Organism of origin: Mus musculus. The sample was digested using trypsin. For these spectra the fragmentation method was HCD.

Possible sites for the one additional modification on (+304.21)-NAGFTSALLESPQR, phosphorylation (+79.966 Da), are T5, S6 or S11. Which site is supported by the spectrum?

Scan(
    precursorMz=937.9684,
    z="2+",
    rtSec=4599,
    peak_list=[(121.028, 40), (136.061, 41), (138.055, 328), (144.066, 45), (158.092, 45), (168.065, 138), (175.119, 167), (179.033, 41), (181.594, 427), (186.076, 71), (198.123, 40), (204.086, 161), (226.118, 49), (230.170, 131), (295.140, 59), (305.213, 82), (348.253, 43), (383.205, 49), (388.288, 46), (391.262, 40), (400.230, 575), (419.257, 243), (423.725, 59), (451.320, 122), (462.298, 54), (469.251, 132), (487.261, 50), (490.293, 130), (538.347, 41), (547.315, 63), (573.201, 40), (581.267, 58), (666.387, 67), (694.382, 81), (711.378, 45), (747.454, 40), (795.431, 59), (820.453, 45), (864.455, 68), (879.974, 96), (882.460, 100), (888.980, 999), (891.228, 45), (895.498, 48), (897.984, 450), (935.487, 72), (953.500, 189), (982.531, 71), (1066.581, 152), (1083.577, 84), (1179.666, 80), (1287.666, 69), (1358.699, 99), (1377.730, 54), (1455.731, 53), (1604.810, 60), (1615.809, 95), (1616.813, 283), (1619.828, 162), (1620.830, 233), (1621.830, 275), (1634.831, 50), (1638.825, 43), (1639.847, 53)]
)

With the modification at S11, the peptide reads (+304.21)-NAGFTSALLES(+79.97)PQR. A modification at S11 accounts for b6 at 882.460, b7 at 953.500 and b8 at 1066.581, whereas one at S6 does not. Agreement with b6 at 882.460, b7 at 953.500 and b8 at 1066.581 is found for S11 but not for T5.

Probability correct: 0.99
Peak identities: 175.119: y1; 400.230: y3; 419.257: b1; 490.293: b2; 547.315: b3; 694.382: b4; 795.431: b5; 882.460: b6; 953.500: b7; 1066.581: b8; 1179.666: b9; 158.092: y1-NH3; 383.205: y3-NH3; 469.251: y4-H3PO4; 711.378: y6-H3PO4; 895.498: y8-H3PO4; 982.531: y9-H3PO4; 1083.577: y10-H3PO4; 1287.666: y12-H3PO4; 1358.699: y13-H3PO4; 864.455: b6-H2O; 935.487: b7-H2O; 1377.730: b11-H3PO4; 391.262: a1; 462.298: a2; 666.387: a4; 888.980: precursor-H3PO4++; 198.123: int. PQ-CO; 226.118: int. PQ; 305.213: tag ion